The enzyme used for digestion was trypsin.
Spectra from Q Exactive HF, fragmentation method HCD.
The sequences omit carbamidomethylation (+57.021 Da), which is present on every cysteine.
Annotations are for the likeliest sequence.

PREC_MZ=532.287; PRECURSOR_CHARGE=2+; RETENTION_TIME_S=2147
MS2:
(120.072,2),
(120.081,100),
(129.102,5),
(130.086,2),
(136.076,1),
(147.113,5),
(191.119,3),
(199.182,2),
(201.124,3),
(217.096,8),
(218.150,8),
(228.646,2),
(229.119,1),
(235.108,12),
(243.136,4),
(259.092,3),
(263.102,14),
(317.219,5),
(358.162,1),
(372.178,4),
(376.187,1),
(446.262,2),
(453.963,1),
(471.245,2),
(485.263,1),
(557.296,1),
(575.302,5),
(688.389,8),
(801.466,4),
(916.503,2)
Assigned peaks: 147.11 is y1, 218.15 is y2, 317.22 is y3, 446.26 is y4, 575.30 is y5, 688.39 is y6, 801.47 is y7, 916.50 is y8, 263.10 is b2, 376.19 is b3, 129.10 is y1-H2O, 130.09 is y1-NH3, 201.12 is y2-NH3, 557.30 is y5-H2O, 235.11 is a2, 229.12 is internal DI, 243.14 is internal LE, 259.09 is internal EE, 358.16 is internal EEV, 372.18 is internal LEE, 471.25 is internal DILE, 485.26 is internal ILEE, 120.08 is immonium F
First choice: FDILEEVAK
Conf.: 99%
Bonds covered: 8 of 8; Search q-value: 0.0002; Measured neutral mass: 1062.559 Da; Order taken from the database: none